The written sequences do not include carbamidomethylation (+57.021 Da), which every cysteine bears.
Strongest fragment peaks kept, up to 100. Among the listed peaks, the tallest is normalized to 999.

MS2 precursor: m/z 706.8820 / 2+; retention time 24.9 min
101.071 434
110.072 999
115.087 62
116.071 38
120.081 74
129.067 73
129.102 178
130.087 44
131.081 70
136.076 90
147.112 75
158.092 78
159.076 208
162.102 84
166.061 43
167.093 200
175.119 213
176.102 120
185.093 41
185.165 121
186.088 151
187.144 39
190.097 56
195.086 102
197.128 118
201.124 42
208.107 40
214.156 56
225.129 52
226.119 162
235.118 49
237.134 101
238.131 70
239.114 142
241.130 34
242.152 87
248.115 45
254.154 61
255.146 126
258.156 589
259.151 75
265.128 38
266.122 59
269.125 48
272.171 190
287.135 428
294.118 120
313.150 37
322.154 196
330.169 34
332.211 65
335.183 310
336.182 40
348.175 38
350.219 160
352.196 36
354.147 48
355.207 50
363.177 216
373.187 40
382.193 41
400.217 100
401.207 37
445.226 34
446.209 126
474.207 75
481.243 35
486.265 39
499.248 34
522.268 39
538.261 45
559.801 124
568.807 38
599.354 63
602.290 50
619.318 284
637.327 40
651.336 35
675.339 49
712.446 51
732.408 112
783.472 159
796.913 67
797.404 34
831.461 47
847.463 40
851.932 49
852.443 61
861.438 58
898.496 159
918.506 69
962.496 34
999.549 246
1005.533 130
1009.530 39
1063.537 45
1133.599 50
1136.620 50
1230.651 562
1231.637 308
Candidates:
#1 IVHTDALIIDM[Oxidation]R (confidence 99%)
Molecular formula: C61H105N17O19S
Calculated mass: 1411.7493 Da
Cleavages seen: 6 of 11
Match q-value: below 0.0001
Taxon: Mus musculus
Observed mass: 1411.749 Da
Order taken from the database: I1-H3, L7-D10
Annotated peaks: [(110.072, "Imm-H"), (158.092, "y1-NH3"), (175.119, "y1"), (185.165, "a2"), (258.156, "y2-CH4SO"), (322.154, "y2"), (332.211, "b3-H2O"), (350.219, "b3"), (486.265, "y4-CH4SO"), (599.354, "y5-CH4SO"), (619.318, "b6-H2O"), (637.327, "b6"), (732.408, "b7-H2O"), (783.472, "y7-CH4SO"), (847.463, "y7"), (898.496, "y8-CH4SO"), (962.496, "y8"), (999.549, "y9-CH4SO"), (1063.537, "y9")]
Another precursor seems to contribute: TGQLQPAGHPQSSVLPSYPR (3+, m/z 707.37): b2 159.076, y2 272.171, b3 287.135, b4 400.217, y4 522.268, y8 918.506, y9 1005.533, y10 1133.599, y11 1230.651

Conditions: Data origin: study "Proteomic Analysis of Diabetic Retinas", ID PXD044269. The sample is from Mus musculus. Retina lysates in T-PER, SDS-PAGE with lanes cut into 3 fractions, in-gel trypsin digestion; nano-LC on a C18 column coupled to a Q Exactive HF-X, top-18 data-dependent MS2. Sample details: strain: C57BL/6J; material: retina; extract: global proteome (no glycan enrichment). Digest: trypsin. Fragmentation = HCD.